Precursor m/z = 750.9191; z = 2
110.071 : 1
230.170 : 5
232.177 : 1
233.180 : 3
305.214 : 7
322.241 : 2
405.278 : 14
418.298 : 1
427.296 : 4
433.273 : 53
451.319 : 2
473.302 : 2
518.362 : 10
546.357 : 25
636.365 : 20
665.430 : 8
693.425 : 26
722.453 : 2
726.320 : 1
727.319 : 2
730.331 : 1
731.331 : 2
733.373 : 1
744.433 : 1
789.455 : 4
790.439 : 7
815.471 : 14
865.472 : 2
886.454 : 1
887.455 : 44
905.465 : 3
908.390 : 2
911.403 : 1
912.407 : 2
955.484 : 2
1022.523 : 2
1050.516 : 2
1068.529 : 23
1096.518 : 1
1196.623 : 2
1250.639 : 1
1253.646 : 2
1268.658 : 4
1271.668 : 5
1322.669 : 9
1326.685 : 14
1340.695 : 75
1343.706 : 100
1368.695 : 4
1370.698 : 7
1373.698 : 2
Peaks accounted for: {"305.21": "cleaved tag", "405.28": "a1", "433.27": "b1", "451.32": "y1", "518.36": "a2", "546.36": "b2", "665.43": "a3", "693.43": "b3", "887.46": "b5", "955.48": "y5", "1022.52": "a6", "1050.52": "b6"}
Suggested sequence: [+304.2071]-QIFGDYK[+304.2071] and a sodium ion in place of a proton (+21.982 Da), position not fixed by the fragments
Conf.: very likely, 90%
Precursor neutral mass: 1499.824 Da

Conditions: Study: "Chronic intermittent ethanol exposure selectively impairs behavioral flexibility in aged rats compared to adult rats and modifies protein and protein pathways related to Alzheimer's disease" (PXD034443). The sample comes from Rattus norvegicus. Sample conditions: material: hippocampus; time: aged (70 weeks old at start); tmt mix: ethanol gavage and water gavage rats; fraction: 11. The proteins underwent trypsin digestion. The mass spectrometer was Q Exactive HF.